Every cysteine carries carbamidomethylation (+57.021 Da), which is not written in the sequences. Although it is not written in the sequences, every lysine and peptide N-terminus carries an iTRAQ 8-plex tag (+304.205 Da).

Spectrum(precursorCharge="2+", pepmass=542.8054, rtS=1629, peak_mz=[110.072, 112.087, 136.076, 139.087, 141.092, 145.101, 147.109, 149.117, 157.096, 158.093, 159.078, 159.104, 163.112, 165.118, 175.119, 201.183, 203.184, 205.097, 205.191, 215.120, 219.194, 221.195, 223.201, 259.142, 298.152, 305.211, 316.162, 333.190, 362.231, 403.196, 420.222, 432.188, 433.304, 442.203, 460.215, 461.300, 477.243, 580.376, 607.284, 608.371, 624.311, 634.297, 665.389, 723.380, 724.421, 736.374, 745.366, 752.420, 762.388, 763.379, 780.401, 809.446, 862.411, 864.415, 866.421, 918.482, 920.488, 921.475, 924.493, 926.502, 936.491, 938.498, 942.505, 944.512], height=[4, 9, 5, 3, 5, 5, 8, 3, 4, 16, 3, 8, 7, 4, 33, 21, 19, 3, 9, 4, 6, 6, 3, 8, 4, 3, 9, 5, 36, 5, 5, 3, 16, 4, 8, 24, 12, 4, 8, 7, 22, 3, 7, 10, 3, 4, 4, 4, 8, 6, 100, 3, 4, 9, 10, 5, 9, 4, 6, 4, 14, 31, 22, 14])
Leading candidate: VGFGSGTR (toss-up); or GVFGSGTR (toss-up)
Observed mass: 1083.596 Da
Labelled peaks (best match):
| m/z | ion |
|---|---|
| 175.119 | y1 |
| 333.190 | y3 |
| 420.222 | y4 |
| 477.243 | y5 |
| 624.311 | y6 |
| 461.300 | b2 |
| 608.371 | b3 |
| 665.389 | b4 |
| 752.420 | b5 |
| 809.446 | b6 |
| 158.093 | y1-NH3 |
| 259.142 | y2-NH3 |
| 316.162 | y3-NH3 |
| 403.196 | y4-NH3 |
| 460.215 | y5-NH3 |
| 607.284 | y6-NH3 |
| 433.304 | a2 |
| 580.376 | a3 |
| 112.087 | imm(R-NH3) |
| 305.211 | whole tag |

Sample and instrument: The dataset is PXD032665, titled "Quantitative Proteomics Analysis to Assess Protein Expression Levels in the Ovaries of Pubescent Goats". The sample derives from Capra hircus. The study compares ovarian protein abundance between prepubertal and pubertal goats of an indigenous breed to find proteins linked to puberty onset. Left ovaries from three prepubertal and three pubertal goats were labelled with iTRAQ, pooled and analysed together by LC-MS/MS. Experimental condition: strain: Anhui white goat; material: ovary; itraq mix: prepubertal and pubertal ovaries. Digestion enzyme: trypsin. Instrument used: Q Exactive HF.